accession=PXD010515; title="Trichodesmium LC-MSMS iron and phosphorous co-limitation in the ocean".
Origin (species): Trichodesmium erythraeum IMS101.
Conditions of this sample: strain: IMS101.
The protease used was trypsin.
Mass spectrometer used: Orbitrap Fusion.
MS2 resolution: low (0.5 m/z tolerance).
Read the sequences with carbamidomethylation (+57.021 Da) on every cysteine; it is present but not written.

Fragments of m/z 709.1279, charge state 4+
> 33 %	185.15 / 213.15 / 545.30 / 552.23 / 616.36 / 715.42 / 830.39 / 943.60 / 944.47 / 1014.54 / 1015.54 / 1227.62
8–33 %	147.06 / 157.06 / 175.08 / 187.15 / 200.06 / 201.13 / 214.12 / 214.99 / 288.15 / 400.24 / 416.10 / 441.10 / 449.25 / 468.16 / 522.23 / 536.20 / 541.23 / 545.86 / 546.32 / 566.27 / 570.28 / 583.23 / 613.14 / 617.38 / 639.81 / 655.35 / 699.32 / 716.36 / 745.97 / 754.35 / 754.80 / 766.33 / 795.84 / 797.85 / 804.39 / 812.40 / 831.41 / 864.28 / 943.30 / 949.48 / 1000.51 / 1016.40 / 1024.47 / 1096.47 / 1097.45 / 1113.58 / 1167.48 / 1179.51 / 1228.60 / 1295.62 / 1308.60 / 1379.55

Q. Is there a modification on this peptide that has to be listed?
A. No, none.

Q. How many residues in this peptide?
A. 27 residues.

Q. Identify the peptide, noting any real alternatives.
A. IVMTPHLGASTAEAQVNVAIDVAEQIR
How sure: 99%
Other possibilities: none

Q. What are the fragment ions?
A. y1 = 175.08 | y2 = 288.15 | y4 = 545.30 | y5 = 616.36 | y6 = 715.42 | y7 = 830.39 | y8 = 943.60 | y9 = 1014.54 | y10 = 1113.58 | y11 = 1227.62 | b2 = 213.15 | b12 = 1179.51 | b13 = 1308.60 | b14 = 1379.55 | b16^2 = 804.39 | y1-H2O = 157.06 | y7-H2O = 812.40 | a2 = 185.15 | b15^2 or y14-H2O^2 = 754.35 | y5+i = 617.38 | y6+i = 716.36 | y9+i = 1015.54 | y11+i = 1228.60

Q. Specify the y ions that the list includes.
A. y1, y2, y4, y5, y6, y7, y8, y9, y10 and y11.

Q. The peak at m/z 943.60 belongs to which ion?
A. At m/z 943.60 the ion is y8, which denotes the last 8 residues (IDVAEQIR), charge 1+.

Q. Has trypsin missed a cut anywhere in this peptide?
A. Missed sites: 0.

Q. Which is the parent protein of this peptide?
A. D-3-phosphoglycerate dehydrogenase (Tery_4196, Q10X24), residues 274 to 300.